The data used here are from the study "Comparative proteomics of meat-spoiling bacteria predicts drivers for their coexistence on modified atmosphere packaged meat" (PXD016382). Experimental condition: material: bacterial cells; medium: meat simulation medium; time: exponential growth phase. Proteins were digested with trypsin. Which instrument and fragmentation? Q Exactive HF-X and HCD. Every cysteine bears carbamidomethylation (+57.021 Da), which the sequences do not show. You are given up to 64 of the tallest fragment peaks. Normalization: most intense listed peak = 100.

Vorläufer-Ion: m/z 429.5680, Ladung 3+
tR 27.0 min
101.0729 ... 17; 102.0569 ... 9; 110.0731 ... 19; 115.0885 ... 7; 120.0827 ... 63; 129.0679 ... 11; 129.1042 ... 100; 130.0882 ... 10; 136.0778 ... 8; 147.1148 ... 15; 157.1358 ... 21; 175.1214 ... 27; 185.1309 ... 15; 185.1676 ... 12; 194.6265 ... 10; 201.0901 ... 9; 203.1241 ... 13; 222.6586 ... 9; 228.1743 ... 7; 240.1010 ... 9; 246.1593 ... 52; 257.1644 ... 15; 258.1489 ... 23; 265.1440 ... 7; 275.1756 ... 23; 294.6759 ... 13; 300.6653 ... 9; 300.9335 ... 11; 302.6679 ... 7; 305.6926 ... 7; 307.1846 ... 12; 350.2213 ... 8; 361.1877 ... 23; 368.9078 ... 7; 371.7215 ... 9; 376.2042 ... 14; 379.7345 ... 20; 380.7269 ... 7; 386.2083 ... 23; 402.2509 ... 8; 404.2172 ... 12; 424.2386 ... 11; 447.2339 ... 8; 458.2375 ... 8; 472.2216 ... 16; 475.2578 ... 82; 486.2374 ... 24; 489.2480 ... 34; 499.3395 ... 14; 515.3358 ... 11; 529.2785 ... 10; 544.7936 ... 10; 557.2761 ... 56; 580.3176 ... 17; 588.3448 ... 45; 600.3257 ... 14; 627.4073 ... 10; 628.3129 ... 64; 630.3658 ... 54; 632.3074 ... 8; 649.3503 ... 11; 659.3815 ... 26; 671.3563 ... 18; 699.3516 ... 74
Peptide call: AREEAAALAEQK
Probability correct: 99%
Mods: none | Elemental formula: C53H91N17O20 | Calculated mass: 1285.6626 Da | Precursor mass error: +15.2 ppm | Share of listed intensity explained: 50% | Source protein: MapZ extracellular domain-containing protein (BTBSAS_10020, A0A2X0QWI5) | Location: 278-289 | Order taken from the database: A1-E4
Ion assignments:
101.0729 ... 17 "imm. Q"; 102.0569 ... 9 "imm. E"; 110.0731 ... 19 "?"; 115.0885 ... 7 "?"; 120.0827 ... 63 "?"; 129.0679 ... 11 "?"; 129.1042 ... 100 "y1-18"; 130.0882 ... 10 "y1-17"; 136.0778 ... 8 "?"; 147.1148 ... 15 "y1"; 157.1358 ... 21 "?"; 175.1214 ... 27 "?"; 185.1309 ... 15 "?"; 185.1676 ... 12 "?"; 194.6265 ... 10 "?"; 201.0901 ... 9 "?"; 203.1241 ... 13 "?"; 222.6586 ... 9 "?"; 228.1743 ... 7 "?"; 240.1010 ... 9 "?"; 246.1593 ... 52 "?"; 257.1644 ... 15 "y2-18"; 258.1489 ... 23 "y2-17"; 265.1440 ... 7 "?"; 275.1756 ... 23 "y2"; 294.6759 ... 13 "y5(2+)"; 300.6653 ... 9 "?"; 300.9335 ... 11 "?"; 302.6679 ... 7 "?"; 305.6926 ... 7 "?"; 307.1846 ... 12 "?"; 350.2213 ... 8 "?"; 361.1877 ... 23 "?"; 368.9078 ... 7 "?"; 371.7215 ... 9 "?"; 376.2042 ... 14 "?"; 379.7345 ... 20 "?"; 380.7269 ... 7 "?"; 386.2083 ... 23 "y3-18"; 402.2509 ... 8 "?"; 404.2172 ... 12 "y3"; 424.2386 ... 11 "?"; 447.2339 ... 8 "?"; 458.2375 ... 8 "?"; 472.2216 ... 16 "?"; 475.2578 ... 82 "y4"; 486.2374 ... 24 "b4"; 489.2480 ... 34 "?"; 499.3395 ... 14 "?"; 515.3358 ... 11 "?"; 529.2785 ... 10 "a5"; 544.7936 ... 10 "?"; 557.2761 ... 56 "b5"; 580.3176 ... 17 "?"; 588.3448 ... 45 "y5"; 600.3257 ... 14 "?"; 627.4073 ... 10 "?"; 628.3129 ... 64 "b6"; 630.3658 ... 54 "?"; 632.3074 ... 8 "?"; 649.3503 ... 11 "?"; 659.3815 ... 26 "y6"; 671.3563 ... 18 "a7"; 699.3516 ... 74 "b7"
Likely also present: VIHQNGFQDAR [z=3] - 175.1214 y1, 246.1593 y2, 350.2213 b3, 361.1877 y3, 489.2480 y4, 649.3503 b6